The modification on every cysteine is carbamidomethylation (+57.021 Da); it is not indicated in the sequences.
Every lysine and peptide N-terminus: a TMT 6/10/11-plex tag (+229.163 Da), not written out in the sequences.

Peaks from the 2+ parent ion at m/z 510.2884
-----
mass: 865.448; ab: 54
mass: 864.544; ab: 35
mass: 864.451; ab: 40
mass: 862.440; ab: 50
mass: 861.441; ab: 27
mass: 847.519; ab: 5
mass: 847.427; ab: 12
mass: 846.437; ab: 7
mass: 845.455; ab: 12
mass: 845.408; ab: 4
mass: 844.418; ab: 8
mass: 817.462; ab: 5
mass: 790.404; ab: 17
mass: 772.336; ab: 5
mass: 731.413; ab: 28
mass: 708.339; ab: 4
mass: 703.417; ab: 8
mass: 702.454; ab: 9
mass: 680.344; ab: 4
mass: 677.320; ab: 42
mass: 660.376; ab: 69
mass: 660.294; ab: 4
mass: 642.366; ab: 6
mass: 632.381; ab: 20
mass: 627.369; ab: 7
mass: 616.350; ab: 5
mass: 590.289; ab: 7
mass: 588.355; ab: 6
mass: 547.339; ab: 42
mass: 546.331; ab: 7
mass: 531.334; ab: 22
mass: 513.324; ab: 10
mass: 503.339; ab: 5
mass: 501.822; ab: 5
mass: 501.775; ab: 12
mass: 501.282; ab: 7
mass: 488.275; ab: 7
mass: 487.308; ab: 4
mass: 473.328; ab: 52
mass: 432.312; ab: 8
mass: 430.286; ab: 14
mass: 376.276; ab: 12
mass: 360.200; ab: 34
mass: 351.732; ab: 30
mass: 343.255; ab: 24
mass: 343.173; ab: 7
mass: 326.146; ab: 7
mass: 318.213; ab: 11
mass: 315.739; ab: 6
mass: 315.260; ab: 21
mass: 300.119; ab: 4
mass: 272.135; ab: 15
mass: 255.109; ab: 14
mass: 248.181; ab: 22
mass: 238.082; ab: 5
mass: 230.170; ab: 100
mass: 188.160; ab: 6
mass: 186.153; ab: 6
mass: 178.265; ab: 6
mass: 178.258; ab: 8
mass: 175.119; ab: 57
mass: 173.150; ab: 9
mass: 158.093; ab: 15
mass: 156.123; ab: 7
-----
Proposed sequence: ISTEANR
Reliability: firm, 99%
Modifications: only the fixed ones
Calculated mass: 1018.5610 Da
Protein: Protein XRP2 (Rp2, G3IFQ5)
Position in protein: 211-217
Protein's organism: Cricetulus griseus
Ion assignments: y1-NH3+ at 158.09, y1+ at 175.12, cleaved tag at 230.17, y2-NH3+ at 272.14, a1+ at 315.26, y3-NH3+ at 343.17, b1+ at 343.26, y3+ at 360.20, b2+ at 430.29, p-H2O++ at 501.28, p-NH3++ at 501.78, a3+ at 503.34, b3-H2O+ at 513.32, b3+ at 531.33, y5+ at 590.29, a4+ at 632.38, b4-H2O+ at 642.37, y6-NH3+ at 660.29, b4+ at 660.38, y6+ at 677.32, a5+ at 703.42, b5+ at 731.41, a6+ at 817.46, b6+ at 845.46

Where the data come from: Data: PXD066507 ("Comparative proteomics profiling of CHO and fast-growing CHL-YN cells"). Taxonomy: Cricetulus griseus. Sample details: tmt channels: CHO-K1-IgG cells, CHL-YN-IgG cells, lung tissue (triplicates); fraction: 12. Proteolysis: trypsin. Setup: Orbitrap Fusion Lumos, HCD.